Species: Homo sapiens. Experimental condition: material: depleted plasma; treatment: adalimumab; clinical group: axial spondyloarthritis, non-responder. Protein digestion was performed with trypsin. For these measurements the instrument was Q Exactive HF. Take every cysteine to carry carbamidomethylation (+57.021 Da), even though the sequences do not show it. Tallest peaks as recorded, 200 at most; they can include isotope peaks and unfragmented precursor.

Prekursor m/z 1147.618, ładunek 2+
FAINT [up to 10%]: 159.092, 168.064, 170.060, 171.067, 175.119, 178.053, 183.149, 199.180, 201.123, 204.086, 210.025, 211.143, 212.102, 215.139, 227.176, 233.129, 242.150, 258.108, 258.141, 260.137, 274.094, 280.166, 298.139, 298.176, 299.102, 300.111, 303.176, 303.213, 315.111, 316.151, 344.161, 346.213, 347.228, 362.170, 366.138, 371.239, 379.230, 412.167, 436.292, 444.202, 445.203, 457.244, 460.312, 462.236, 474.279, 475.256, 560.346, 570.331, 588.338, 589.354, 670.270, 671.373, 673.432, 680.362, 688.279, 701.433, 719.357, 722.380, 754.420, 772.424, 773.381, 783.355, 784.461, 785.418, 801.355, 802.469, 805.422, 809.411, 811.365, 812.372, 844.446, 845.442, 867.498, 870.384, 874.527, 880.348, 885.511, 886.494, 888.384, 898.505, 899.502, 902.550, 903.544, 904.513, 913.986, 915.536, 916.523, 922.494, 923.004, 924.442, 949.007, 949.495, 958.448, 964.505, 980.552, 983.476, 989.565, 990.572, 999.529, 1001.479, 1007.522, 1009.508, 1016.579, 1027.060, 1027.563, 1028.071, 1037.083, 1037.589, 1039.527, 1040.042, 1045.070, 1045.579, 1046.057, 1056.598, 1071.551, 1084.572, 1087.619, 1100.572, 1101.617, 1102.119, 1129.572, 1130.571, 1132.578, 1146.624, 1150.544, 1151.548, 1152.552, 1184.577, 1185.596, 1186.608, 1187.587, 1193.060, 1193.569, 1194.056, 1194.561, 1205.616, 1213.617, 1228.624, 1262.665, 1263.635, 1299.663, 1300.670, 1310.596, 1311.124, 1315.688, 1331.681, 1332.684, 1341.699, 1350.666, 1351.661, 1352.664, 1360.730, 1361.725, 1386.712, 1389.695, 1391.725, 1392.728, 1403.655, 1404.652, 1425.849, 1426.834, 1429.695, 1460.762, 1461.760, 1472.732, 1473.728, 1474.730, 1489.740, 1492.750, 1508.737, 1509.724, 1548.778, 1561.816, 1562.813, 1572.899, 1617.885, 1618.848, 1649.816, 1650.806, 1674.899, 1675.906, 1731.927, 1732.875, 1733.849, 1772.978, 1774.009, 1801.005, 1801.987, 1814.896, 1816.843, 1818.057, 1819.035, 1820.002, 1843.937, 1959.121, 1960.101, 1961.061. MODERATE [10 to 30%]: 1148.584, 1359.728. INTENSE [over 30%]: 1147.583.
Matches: unknown
Measured neutral mass: 2293.221 Da